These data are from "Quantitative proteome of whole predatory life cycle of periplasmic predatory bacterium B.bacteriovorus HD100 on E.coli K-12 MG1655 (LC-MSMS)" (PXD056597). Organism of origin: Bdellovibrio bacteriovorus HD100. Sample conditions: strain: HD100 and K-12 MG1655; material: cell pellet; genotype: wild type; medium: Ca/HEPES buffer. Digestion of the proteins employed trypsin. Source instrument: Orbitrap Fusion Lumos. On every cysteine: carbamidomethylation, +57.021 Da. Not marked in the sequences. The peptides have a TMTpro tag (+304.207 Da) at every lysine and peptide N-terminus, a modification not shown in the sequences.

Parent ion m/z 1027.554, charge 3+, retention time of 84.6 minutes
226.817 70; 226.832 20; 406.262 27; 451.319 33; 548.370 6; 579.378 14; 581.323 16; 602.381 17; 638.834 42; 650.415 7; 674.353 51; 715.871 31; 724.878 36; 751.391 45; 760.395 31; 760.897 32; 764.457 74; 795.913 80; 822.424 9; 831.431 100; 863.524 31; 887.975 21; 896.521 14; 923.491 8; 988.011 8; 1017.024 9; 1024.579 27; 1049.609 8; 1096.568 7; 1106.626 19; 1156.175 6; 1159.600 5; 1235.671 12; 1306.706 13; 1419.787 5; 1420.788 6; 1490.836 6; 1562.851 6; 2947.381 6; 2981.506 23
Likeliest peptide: TPVFFQHDATAAALAEGWVGGAQK
Certainty: secure, 99%
Could also be: none
Modifications: only the fixed ones | Calculated mass: 3079.6376 Da | Intensity explained: 84% | From protein: Glucokinase (glk, Q6MNM4) | Protein positions: 121-144 | Protein's organism: Bdellovibrio bacteriovorus | Stretches of unproven order: P2-V3
Fragment ions:
831.431  b13^2
795.913  b12^2
764.457  y5
674.353  b9^2
751.391  b11-H2O^2
638.834  b8^2
724.878  b10^2
451.319  y1
760.897  b11^2 iso1
715.871  b10-H2O^2
863.524  y6
760.395  b11^2
406.262  b1
1024.579  b6
887.975  b14^2
1106.626  y8
602.381  b3
581.323  b7^2
896.521  b5
579.378  y2
1306.706  y10
1235.671  y9
822.424  b13-H2O^2
923.491  b15^2
1049.609  y7
988.011  b16^2
650.415  y3
1490.836  y12
1420.788  y11 iso1
1419.787  y11